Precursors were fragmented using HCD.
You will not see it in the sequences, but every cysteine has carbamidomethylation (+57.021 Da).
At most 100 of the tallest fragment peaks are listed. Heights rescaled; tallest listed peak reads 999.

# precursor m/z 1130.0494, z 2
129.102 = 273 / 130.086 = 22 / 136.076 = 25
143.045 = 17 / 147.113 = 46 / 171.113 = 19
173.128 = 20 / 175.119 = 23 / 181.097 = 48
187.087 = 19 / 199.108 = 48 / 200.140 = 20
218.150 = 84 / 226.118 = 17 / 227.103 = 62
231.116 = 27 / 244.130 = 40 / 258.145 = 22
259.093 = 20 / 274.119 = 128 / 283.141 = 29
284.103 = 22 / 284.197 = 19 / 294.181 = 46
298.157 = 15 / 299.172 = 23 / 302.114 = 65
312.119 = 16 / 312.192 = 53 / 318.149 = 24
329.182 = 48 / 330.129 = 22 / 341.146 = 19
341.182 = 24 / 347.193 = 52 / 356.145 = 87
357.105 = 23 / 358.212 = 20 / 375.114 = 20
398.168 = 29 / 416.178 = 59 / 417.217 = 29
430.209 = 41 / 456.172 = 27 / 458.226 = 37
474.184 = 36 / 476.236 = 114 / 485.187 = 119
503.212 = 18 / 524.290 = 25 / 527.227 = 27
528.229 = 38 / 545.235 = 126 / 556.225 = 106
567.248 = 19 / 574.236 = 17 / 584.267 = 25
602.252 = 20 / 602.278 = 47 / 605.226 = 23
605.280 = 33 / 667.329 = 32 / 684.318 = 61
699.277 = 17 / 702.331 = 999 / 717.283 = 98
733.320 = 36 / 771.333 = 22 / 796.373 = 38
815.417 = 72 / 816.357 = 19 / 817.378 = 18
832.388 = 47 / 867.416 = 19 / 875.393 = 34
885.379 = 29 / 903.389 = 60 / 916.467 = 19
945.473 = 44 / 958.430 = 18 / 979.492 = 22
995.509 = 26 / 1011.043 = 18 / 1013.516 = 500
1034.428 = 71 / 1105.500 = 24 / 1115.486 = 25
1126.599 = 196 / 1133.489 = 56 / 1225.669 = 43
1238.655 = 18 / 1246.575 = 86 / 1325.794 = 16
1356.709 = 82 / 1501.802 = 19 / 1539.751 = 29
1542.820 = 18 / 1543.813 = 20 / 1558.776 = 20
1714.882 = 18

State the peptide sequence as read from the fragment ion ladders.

The precursor is at m/z 1130.0494, its charge is 2+, and its neutral mass is 2258.084 Da.

y series, read from the C-terminus, beginning at water plus a proton (19.018):
y1 147.113: +128.095 = K
y2 218.150: +71.037 = A
y3 347.193: +129.043 = E
y4 476.236: +129.043 = E
y5 605.280: +129.044 = E
y6 702.331: +97.051 = P
y7 815.417: +113.086 = L/I
y8 916.467: +101.050 = T
y9 1013.516: +97.049 = P
y10 1126.599: +113.083 = L/I
y11 1225.669: +99.070 = V
y12 1356.709: +131.040 = M
y14 1542.820: +186.111 = perhaps S + V (order unknown)
Taking the last y ion from MH+ leaves 716.27 = a gap, left open

b ions, from the N-terminus, starting at a proton (1.007):
b2 302.114: +301.107 = perhaps D + W (order unknown)
b3 430.209: +128.095 = K
b4 545.235: +115.026 = D
b5 602.252: +57.017 = G
b6 717.283: +115.031 = D
b8 903.389: +186.106 = perhaps S + V (order unknown)
b9 1034.428: +131.039 = M
b10 1133.489: +99.061 = V
b11 1246.575: +113.086 = L/I

So far the sequence reads (301.107 Da)KDGD(186.106 Da)MVLPTLPEEEAK, with masses in place of the unread parts. Mass does not tell L from I, so L stands for either.

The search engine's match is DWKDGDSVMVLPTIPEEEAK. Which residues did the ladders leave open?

The gap of 301.107 is DW, calculated 301.106.
The gap of 186.106 is SV, calculated 186.100.
Total: 2258.078 Da calculated, 2258.084 Da from the precursor.

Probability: 99%
Labelled peaks: y1-H2O = 129.102, y1-NH3 = 130.086, y1 = 147.113, internal PT-CO = 171.113, internal PT-H2O = 181.097, internal PT = 199.108, y2-H2O = 200.140, y2 = 218.150, internal PE = 227.103, internal VM = 231.116, internal KD = 244.130, internal EE = 259.093, a2 = 274.119, b2-H2O = 284.103, internal LPT-H2O = 294.181, b2 = 302.114, internal EEA-H2O = 312.119, internal LPT = 312.192, internal SVM = 318.149, y3-H2O = 329.182, internal EEA = 330.129, y3 = 347.193, internal PEE = 356.145, internal DGDS = 375.114, internal KDGD = 416.178, internal SVMV = 417.217, b3 = 430.209, y4-H2O = 458.226, y4 = 476.236, internal PEEE = 485.187, b4-H2O = 527.227, b4 = 545.235, internal PEEEA = 556.225, b10++ = 567.248, b5 = 602.252, y5 = 605.280, internal PTIPEE = 667.329, y6-H2O = 684.318, b6-H2O = 699.277, y6 = 702.331, b6 = 717.283, y7 = 815.417, a8 = 875.393, b8-H2O = 885.379, b8 = 903.389, y8 = 916.467, y18++ = 979.492, y9-H2O = 995.509, y9 = 1013.516, b9 = 1034.428, a10 = 1105.500, b10-H2O = 1115.486, y10 = 1126.599, b10 = 1133.489, y11 = 1225.669, b11 = 1246.575, y12 = 1356.709, b14-H2O = 1539.751, y14 = 1542.820, y14 13C = 1543.813